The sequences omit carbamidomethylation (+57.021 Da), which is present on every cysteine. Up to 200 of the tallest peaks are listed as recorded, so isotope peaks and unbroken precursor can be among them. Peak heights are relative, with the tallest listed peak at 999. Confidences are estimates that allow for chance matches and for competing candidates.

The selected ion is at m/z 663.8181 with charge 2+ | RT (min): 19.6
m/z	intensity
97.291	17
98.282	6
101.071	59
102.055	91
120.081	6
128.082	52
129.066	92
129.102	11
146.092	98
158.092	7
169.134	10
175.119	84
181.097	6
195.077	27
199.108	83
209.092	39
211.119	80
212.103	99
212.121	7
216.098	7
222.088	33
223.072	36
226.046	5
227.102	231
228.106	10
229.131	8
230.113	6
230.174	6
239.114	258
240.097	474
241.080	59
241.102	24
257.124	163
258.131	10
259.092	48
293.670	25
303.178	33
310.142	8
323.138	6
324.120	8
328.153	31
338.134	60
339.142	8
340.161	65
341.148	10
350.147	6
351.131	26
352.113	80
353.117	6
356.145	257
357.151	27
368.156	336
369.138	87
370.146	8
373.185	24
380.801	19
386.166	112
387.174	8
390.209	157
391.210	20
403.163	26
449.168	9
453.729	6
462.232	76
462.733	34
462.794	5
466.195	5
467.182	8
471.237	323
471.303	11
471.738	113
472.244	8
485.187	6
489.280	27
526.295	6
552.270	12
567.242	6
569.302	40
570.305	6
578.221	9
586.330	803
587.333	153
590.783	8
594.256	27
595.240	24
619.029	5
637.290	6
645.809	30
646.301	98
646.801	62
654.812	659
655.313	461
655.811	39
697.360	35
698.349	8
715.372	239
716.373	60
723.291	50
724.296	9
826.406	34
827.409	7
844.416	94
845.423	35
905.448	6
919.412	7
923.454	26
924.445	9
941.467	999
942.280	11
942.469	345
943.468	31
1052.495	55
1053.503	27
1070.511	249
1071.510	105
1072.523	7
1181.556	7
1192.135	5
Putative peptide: QQEPEEPVSQR (prob. 0.99)
PTMs: none | Molecular formula: C54H87N17O22 | Precursor error: +0.4 ppm | Matched intensity: 87% | Neutral mass: 1325.622 Da | Order taken from the database: none
Peak annotations: a1 at 101.071; imm E at 102.055; y1-NH3 at 158.092; y1 at 175.119; EP-CO internal at 199.108; EP-H2O internal at 209.092; SQ internal at 216.098; EP internal at 227.102; EP internal isotope at 228.106; a2 at 229.131; b2-H2O at 239.114; b2-NH3 at 240.097; EE-H2O internal at 241.080; b2-NH3 isotope at 241.102; b2 at 257.124; EE internal at 259.092; y5(2+) at 293.670; y2 at 303.178; EPE-H2O internal at 338.134; EPE internal at 356.145; EPE internal isotope at 357.151; b3-H2O at 368.156; b3-NH3 at 369.138; y3-NH3 at 373.185; b3 at 386.166; y3 at 390.209; y3 isotope at 391.210; y8-H2O(2+) at 462.232; y8-H2O(2+) isotope at 462.733; b4-NH3 at 466.195; y8(2+) at 471.237; y8(2+) isotope at 471.738; y8(2+) 2nd isotope at 472.244; EPEE internal at 485.187; y4 at 489.280; y5-NH3 at 569.302; y5-NH3 isotope at 570.305; y5 at 586.330; y5 isotope at 587.333; y10-H2O(2+) at 590.783; b5-H2O at 594.256; b5-NH3 at 595.240; parent-H2O(2+) at 654.812; parent-H2O(2+) isotope at 655.313; parent-H2O(2+) 2nd isotope at 655.811; y6-H2O at 697.360; y6-NH3 at 698.349; y6 at 715.372; y6 isotope at 716.373; b6-H2O at 723.291; b6-H2O isotope at 724.296; y7-H2O at 826.406; y7-H2O isotope at 827.409; y7 at 844.416; y7 isotope at 845.423; b8-H2O at 919.412; y8-H2O at 923.454; y8-NH3 at 924.445; y8 at 941.467; y8 isotope at 942.469; y8 2nd isotope at 943.468; y9-H2O at 1052.495; y9-H2O isotope at 1053.503; y9 at 1070.511; y9 isotope at 1071.510

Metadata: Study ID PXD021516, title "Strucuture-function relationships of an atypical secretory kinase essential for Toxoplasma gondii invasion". The sample analysed here came from Toxoplasma gondii GT1. Toxoplasma gondii tachyzoites with the rhoptry kinase RON13 knocked down were compared with parental parasites. RON4 was immunoprecipitated and analysed by mass spectrometry to study the RON complex. The study aims to show how RON13 affects phosphorylation and invasion. Proteolytic enzyme: trypsin. The mass spectrometer was Q Exactive Plus.